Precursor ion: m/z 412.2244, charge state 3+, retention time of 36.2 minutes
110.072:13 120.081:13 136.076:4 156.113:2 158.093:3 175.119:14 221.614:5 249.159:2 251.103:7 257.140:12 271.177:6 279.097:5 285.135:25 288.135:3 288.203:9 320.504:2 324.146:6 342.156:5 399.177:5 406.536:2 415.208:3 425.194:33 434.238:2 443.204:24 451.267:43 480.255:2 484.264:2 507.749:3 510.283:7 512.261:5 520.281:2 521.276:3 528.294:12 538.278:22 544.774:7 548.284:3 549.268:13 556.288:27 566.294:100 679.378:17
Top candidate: HFGTILN[Deamidated]YLR (confidence 99%)
Modifications: deamidation on N7 | Chemical formula: C58H87N15O15 | Monoisotopic mass: 1233.6506 Da | Intensity explained: 89% | Bonds covered: 8 of 9 | Observed mass: 1233.651 Da
Fragment matches:
566.294 y4
451.267 y3
425.194 b4-H2O
556.288 b5
285.135 b2
443.204 b4
538.278 b5-H2O
679.378 y5
175.119 y1
110.072 immonium H
120.081 immonium F
549.268 y4-NH3
528.294 a5
257.140 a2
288.203 y2
251.103 int. N[Deamidated]Y-CO
271.177 y2-NH3
324.146 b3-H2O
279.097 int. N[Deamidated]Y
342.156 b3
136.076 immonium Y
548.284 y4-H2O
415.208 a4
158.093 y1-NH3
434.238 y3-NH3

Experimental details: The sample was prepared from Homo sapiens. Proteins were proteolysed with trypsin. MS2 fragmentation method: HCD.